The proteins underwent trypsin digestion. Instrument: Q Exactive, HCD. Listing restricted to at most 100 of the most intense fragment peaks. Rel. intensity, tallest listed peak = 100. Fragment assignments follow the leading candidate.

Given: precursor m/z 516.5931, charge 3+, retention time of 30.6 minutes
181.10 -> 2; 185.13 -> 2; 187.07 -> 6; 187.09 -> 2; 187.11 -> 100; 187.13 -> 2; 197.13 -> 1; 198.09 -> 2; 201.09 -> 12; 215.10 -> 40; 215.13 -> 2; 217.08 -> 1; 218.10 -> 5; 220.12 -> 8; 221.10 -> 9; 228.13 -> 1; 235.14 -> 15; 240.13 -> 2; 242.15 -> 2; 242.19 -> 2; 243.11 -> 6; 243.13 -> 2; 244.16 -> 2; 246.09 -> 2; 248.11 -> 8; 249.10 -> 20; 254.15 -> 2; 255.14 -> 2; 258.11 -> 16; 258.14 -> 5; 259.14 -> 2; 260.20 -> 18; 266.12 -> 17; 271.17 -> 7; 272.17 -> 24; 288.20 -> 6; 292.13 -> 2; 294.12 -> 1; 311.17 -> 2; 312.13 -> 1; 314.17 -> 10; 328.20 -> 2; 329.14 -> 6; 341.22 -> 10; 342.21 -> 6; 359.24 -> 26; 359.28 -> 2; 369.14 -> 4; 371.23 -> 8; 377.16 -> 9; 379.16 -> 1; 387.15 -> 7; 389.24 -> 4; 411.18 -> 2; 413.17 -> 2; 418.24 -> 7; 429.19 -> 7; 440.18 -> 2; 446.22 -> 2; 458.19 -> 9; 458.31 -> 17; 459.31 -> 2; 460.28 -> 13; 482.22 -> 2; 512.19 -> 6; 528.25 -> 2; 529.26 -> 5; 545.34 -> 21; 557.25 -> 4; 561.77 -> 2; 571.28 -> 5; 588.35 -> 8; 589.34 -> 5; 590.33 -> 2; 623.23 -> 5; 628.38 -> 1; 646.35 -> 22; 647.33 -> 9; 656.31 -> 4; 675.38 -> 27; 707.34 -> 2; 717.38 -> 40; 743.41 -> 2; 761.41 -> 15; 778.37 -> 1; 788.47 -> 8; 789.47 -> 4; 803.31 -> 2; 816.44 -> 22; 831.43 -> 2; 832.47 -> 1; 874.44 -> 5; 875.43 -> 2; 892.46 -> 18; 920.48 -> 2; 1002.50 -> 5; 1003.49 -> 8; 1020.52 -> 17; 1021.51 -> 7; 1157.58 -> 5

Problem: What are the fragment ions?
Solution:
288.20  y2 +LR
359.24  y3 +A
458.31  y4 +V
545.34  y5 +S
761.41  y7 +DT
892.46  y8 +M
1020.52  y9 +Q
1157.58  y10 +H
528.25  b4
656.31  b5 +Q
271.17  y2-NH3
342.21  y3-NH3
628.38  y6-H2O
743.41  y7-H2O
874.44  y8-H2O
875.43  y8-NH3
1002.50  y9-H2O
1003.49  y9-NH3
235.14  a2
240.13  int(SVA-H2O)
258.14  int(SVA)
371.23  int(SVAL)
429.19  int(YQH)
512.19  int(HQMD)
557.25  int(YQHQ)

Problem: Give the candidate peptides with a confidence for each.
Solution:
  VYQHQMDTSVALR (near certain, 99%)
Likely also present: DVVAGEAELK (2+), giving b2 215.10, y2 260.20, b3 314.17, y3 389.24, y4 460.28, b6 571.28, y7 717.38, y8 816.44